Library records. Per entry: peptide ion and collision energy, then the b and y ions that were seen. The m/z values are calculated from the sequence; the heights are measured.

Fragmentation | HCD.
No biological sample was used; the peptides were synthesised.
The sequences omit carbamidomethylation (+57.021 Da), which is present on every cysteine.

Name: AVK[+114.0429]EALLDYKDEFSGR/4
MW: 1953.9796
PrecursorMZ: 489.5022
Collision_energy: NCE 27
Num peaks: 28
171.113 8 b2
175.119 3 y1
232.140 4 y2
307.169 2 b5^2
319.172 13 y3
363.711 2 b6^2
410.531 6 y10^3
413.251 4 b3
419.706 20 y7^2
448.226 1 y11^3
466.241 10 y4
501.238 65 y8^2
542.293 6 b4
558.751 100 y9^2
595.283 10 y5
595.632 15 y14^3
613.330 24 b5
615.293 89 y10^2
628.655 2 y15^3
671.836 17 y11^2
707.354 9 y12^2
710.310 33 y6
726.414 24 b6
745.380 2 b12^2
771.875 3 y13^2
838.405 8 y7
1001.469 2 y8
1116.496 2 y9

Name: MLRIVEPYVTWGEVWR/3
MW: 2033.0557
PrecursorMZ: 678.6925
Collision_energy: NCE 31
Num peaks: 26
175.119 10 y1
201.120 5 b3^2
361.198 9 y2
371.718 5 b6^2
401.233 2 b3
416.709 5 y6^2
420.244 39 b7^2
460.267 11 y3
467.233 3 y7^2
501.776 8 b8^2
514.317 2 b4
551.310 9 b9^2
589.309 12 y4
601.834 8 b10^2
613.385 10 b5
646.331 100 y5
646.825 2 y10^2
742.428 46 b6
832.410 57 y6
839.481 6 b7
933.458 79 y7
1002.544 63 b8
1032.526 17 y8
1101.613 19 b9
1195.589 2 y9
1202.660 15 b10

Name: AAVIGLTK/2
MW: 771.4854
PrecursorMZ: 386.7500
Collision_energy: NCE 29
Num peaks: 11
143.081 55 b2
147.113 22 y1
242.150 25 b3
248.160 50 y2
266.179 1 y5^2
315.713 4 y6^2
361.245 10 y3
418.266 91 y4
531.350 100 y5
630.419 80 y6
701.456 22 y7

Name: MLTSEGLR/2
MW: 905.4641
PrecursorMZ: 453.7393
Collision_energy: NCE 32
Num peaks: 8
175.119 7 y1
245.132 12 b2
345.224 14 y3
346.180 2 b3
474.267 8 y4
561.299 25 y5
662.347 100 y6
775.431 22 y7

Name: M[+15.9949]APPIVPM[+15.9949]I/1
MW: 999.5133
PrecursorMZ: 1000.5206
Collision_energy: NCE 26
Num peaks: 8
316.133 2 b3
376.190 35 y3
475.258 10 y4
526.269 12 b5
625.338 100 b6
685.395 2 y6
782.448 63 y7
869.426 2 b8

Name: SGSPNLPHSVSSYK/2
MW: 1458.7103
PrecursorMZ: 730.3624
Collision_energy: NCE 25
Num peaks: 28
145.061 2 b2
147.113 6 y1
232.093 4 b3
310.176 3 y2
329.146 2 b4
397.208 4 y3
439.212 3 b9^2
443.188 6 b5
452.730 1 y8^2
484.240 8 y4
556.273 24 b6
566.293 2 y10^2
583.309 3 y5
614.820 100 y11^2
658.336 19 y12^2
670.341 6 y6
686.846 2 y13^2
790.384 3 b8
807.400 5 y7
877.416 1 b9
904.452 83 y8
976.485 5 b10
1017.536 8 y9
1063.517 3 b11
1131.579 5 y10
1150.549 2 b12
1228.632 8 y11
1313.612 2 b13